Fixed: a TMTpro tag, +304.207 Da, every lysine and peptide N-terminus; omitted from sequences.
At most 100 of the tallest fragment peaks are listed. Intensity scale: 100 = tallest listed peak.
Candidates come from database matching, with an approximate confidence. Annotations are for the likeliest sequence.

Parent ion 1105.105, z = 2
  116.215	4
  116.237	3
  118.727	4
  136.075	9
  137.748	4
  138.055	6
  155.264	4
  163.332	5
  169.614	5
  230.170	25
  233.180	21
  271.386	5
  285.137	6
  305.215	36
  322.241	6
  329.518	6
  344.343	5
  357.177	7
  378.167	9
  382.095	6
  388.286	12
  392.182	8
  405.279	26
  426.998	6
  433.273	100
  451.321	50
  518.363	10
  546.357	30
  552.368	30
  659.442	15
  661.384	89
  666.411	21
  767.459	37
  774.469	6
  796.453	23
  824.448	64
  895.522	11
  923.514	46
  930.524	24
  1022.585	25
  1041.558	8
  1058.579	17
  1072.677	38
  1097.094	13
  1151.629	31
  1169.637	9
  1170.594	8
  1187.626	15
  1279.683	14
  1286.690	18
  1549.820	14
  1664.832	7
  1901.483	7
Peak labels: 451.321 y1, 552.368 y2, 666.411 y3, 767.459 y4, 930.524 y5, 1058.579 y6, 1187.626 y7, 1286.690 y8, 433.273 b1, 546.357 b2, 661.384 b3, 824.448 b4, 923.514 b5, 1022.585 b6, 1151.629 b7, 1279.683 b8, 1041.558 y6-17, 1170.594 y7-17, 405.279 a1, 518.363 a2, 796.453 a4, 895.522 a5, 357.177 VEQ internal, 378.167 DYV internal, 392.182 IDY internal, 136.075 immonium Y, 305.215 intact tag
Proposed peptide: QIDYVVEQYTNTK
Confidence in the match: 0.99
Also possible: n/a
Modified residues: only the fixed ones
Formula: C87[13C]14H159N19[15N]4O31
Calculated mass: 2208.1923 Da
Matched intensity: 76%
Bond coverage: 12 of 12
Protein: Prominin-1 (Prom1, O54990)
Organism: Mus musculus
Neutral mass: 2208.195 Da
Residues whose order the peaks leave open: none

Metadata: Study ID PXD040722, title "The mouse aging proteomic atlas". The sample was taken from Mus musculus. Experimental condition: strain: C57BL/6J; genotype: wild type; mixed in run: ages 6, 15, 24 and 30 months. Proteins were digested with trypsin. Mass spectrometer: Orbitrap Fusion Lumos.